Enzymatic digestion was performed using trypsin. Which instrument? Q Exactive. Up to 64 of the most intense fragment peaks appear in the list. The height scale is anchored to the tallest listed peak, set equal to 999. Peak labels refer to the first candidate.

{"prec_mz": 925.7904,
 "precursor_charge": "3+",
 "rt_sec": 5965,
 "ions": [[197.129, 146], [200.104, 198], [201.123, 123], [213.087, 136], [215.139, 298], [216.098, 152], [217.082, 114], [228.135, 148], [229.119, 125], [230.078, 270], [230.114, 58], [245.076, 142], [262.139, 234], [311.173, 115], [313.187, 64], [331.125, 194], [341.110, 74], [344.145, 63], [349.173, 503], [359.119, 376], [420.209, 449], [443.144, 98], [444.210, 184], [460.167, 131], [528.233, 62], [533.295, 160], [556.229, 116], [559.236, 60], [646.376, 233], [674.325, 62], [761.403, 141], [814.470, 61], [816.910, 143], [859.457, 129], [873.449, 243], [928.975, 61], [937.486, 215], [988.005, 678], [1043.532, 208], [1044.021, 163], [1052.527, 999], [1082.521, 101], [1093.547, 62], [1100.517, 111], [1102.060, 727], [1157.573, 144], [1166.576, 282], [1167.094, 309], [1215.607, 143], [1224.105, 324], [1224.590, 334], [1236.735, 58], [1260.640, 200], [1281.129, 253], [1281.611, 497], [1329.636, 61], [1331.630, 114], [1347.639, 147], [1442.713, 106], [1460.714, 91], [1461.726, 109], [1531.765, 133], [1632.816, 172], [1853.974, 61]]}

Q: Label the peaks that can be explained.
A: {"262.14": "y2 +DK", "349.17": "y3 +S", "420.21": "y4 +A", "533.30": "y5 +L", "646.38": "y6 +L", "761.40": "y7 +D", "1347.64": "y12", "674.33": "y12(2+)", "1460.71": "y13 +L", "1531.77": "y14 +A", "1632.82": "y15 +T", "816.91": "y15(2+)", "873.45": "y16(2+) +L", "937.49": "y17(2+) +Q", "988.01": "y18(2+) +T", "1052.53": "y19(2+) +E", "1102.06": "y20(2+) +V", "1166.58": "y21(2+) +E", "1224.11": "y22(2+) +D", "1281.13": "y23(2+) +N", "1331.63": "y24(2+) +T", "215.14": "b2 +LT", "444.21": "b4 +ND", "1329.64": "y12-18", "1442.71": "y13-18", "928.98": "y17-17(2+)", "1043.53": "y19-18(2+)", "1044.02": "y19-17(2+)", "1093.55": "y20-17(2+)", "1157.57": "y21-18(2+)", "197.13": "b2-18", "311.17": "b3-18", "556.23": "b5-17", "201.12": "EV-28 internal", "216.10": "TN internal", "217.08": "DE-28 internal", "229.12": "EV internal", "230.08": "ND internal", "230.11": "TQ internal", "245.08": "DE internal", "331.13": "TND internal", "341.11": "NDE-18 internal", "344.15": "DEV internal", "359.12": "NDE internal", "460.17": "TNDE internal", "1461.73": "y13 isotope"}

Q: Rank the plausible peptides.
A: LTNDEVETQLTALAERDDDLLASDK (99%)

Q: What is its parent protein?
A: Proteasome subunit alpha type (PANT1444_LOCUS21007, A0A7S0I597), residues 253 to 277.

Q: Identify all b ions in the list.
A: b2 and b4.

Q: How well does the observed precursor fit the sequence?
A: Since the calculated m/z is 925.7892, the error works out to +1.3 ppm.